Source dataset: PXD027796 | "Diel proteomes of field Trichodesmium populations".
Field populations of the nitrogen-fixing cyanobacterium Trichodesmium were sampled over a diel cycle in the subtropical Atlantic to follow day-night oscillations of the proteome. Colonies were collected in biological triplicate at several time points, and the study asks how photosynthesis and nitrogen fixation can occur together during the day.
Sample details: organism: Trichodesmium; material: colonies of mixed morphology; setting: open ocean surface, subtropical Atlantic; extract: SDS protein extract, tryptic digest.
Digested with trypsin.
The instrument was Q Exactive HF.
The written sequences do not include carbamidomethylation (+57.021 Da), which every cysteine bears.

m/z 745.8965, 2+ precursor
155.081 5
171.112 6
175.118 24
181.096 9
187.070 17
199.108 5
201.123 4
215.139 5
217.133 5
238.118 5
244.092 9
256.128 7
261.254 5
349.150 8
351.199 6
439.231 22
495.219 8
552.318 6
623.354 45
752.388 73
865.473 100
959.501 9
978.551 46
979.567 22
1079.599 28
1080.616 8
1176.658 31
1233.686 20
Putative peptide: AGEGPTLIEALTYR [firm, 99%]
PTMs: none; Theoretical neutral mass: 1489.7777 Da; Mass error: +0.5 ppm; Neutral mass: 1489.778 Da
Ion assignments: int GP = 155.081, int PT-CO = 171.112, y1 = 175.118, int PT-H2O = 181.096, int GE = 187.070, int PT = 199.108, int TL = 215.139, int GPT-H2O = 238.118, int GEG = 244.092, int GPT = 256.128, y3 = 439.231, b6-H2O = 495.219, y4 = 552.318, y5 = 623.354, y6 = 752.388, y7 = 865.473, y8 = 978.551, y9 = 1079.599, y10 = 1176.658, y11 = 1233.686